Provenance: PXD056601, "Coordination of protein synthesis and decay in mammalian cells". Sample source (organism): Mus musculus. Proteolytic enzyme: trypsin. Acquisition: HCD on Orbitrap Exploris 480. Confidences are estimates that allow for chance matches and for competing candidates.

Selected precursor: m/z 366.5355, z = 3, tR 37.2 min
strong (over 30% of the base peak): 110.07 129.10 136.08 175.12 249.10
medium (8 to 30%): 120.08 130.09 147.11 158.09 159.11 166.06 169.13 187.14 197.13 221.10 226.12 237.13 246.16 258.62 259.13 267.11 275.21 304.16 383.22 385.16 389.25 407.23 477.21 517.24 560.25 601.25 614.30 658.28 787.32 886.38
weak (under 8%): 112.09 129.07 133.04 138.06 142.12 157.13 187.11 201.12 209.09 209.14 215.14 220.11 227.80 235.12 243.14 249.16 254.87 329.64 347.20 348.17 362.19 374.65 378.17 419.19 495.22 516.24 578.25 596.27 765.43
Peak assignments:
- imm H, 110.07
- y1-H2O, 129.10
- b2-H2O, 249.10
- y1, 147.11
- b4-H2O, 477.21
- y3, 389.25
- y1-NH3, 130.09
- b2, 267.11
- y2, 275.21
- b3-H2O, 362.19
- b4, 495.22
- b5-H2O, 578.25
- b5, 596.27
Best candidate: EHLDTLNKK
ID confidence: high, 99%
Modified residues: none
Formula: C47H80N14O16
Monoisotopic mass: 1096.5877 Da
Bonds covered: 6 of 8
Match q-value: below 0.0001
Taxon: Mus musculus